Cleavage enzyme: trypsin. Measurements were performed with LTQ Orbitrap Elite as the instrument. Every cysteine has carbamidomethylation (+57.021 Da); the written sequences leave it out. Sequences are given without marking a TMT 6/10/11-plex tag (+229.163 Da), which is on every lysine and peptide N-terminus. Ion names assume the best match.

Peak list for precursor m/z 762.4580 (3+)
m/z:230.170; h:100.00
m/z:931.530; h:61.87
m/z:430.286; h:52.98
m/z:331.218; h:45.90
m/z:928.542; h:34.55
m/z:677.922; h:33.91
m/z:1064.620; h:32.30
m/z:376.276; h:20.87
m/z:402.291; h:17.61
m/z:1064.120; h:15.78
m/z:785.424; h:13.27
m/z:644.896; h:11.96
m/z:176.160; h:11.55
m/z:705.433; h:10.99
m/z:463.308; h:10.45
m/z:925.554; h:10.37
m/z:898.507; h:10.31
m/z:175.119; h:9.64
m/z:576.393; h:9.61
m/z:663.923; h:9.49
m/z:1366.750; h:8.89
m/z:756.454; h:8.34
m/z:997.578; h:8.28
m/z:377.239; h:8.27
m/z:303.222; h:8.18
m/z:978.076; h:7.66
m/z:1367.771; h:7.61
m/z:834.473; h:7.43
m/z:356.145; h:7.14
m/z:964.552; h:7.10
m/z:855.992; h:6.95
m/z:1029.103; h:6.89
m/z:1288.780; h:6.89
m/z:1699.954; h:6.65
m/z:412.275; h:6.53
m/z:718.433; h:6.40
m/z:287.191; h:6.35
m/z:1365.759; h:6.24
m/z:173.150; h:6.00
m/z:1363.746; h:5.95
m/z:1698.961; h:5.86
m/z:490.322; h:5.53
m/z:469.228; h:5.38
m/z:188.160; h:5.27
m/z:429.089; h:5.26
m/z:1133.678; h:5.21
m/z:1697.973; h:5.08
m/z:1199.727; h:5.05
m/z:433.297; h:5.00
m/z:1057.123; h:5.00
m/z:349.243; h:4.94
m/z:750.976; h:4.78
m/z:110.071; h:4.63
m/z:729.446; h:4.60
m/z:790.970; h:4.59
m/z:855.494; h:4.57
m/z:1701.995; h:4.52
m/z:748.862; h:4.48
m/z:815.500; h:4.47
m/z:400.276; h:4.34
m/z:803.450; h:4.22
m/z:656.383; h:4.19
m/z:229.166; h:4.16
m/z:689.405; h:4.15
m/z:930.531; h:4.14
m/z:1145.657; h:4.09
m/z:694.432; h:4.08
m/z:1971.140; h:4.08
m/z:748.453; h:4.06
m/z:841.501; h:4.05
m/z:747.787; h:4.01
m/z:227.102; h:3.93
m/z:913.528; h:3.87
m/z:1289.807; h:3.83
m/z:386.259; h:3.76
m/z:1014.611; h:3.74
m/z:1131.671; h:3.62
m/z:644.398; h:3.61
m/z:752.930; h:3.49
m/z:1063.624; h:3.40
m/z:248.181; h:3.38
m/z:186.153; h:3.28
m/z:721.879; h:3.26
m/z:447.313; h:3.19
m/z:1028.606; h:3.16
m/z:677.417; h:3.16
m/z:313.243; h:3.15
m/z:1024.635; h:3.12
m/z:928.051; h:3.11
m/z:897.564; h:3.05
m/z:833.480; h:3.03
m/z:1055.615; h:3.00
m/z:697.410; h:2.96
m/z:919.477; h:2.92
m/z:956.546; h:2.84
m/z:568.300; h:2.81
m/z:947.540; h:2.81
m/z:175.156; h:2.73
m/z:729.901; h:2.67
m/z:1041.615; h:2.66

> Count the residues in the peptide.
14 amino acid residues.

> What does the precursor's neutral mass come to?
In daltons, 2284.352, from (m/z − 1.00728) × 3.

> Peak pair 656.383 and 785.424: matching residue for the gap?
The separation is 129.041, consistent with glutamate (E) at residue mass 129.043.

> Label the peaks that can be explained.
int PE = 227.102, tag ion = 230.170, a1 = 303.222, b1 = 331.218, int PEE = 356.145, y1 = 376.276, a2 = 402.291, b2-H2O = 412.275, b2 = 430.286, y2 = 463.308, int PEEL = 469.228, int PEELV = 568.300, y3 = 576.393, y7(2+) = 644.896, b4 = 656.383, b8(2+) = 677.922, y8(2+) = 694.432, y4 = 705.433, y9(2+) = 750.976, p-H2O(3+) = 756.454, b5 = 785.424, b10(2+) = 790.970, y10(2+) = 815.500, y5 = 834.473, b11(2+) = 855.494, b11(2+) isotope = 855.992, b6 = 898.507, y6-H2O = 913.528, int PEELVK = 925.554, y12(2+) = 928.542, y6 = 931.530, y13(2+) = 978.076, b7 = 997.578, y7 = 1288.780

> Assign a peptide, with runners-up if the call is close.
TVPEELVKPEELSK
Probability correct: 0.99

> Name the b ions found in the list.
b1, b2, b4, b5, b6, b7, b8, b10 and b11.

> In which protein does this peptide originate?
Pre-mRNA-processing factor 19 (Prpf19, Q9JMJ4), residues 193 to 206.

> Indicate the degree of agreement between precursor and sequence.
We calculate m/z 762.4572, so the error is +1.0 ppm.

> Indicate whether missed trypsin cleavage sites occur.
No, none.